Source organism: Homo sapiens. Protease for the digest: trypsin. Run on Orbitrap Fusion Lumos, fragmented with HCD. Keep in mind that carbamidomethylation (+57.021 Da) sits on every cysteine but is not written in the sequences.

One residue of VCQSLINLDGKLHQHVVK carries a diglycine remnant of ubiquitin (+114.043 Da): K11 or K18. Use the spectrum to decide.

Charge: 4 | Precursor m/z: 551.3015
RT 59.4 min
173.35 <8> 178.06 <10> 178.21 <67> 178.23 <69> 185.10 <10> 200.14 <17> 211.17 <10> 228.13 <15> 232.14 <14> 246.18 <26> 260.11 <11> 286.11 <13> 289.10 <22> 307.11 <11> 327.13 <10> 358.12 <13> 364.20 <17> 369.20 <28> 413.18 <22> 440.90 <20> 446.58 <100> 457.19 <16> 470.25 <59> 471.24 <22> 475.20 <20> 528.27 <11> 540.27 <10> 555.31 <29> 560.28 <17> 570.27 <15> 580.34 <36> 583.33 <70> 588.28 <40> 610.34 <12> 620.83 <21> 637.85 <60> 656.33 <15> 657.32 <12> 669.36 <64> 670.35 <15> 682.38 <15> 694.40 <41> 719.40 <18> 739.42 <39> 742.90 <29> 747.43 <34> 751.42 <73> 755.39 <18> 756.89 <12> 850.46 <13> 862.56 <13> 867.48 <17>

The modified residue is K11: VCQSLINLDGK[GG]LHQHVVK. Compatible with y2+ at 246.18 and y6+ at 747.43: K11. Not compatible: K18.

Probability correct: 99%
Fragment ions: y2+ (246.18) | y6+ (747.43) | y9++ (580.34) | y10++ (637.85) | y11++ (694.40) | y12++ (751.42) | b2+ (260.11) | b4+ (475.20) | b5+ (588.28) | y12-NH3++ (742.90) | b4-H2O+ (457.19) | b5-H2O+ (570.27)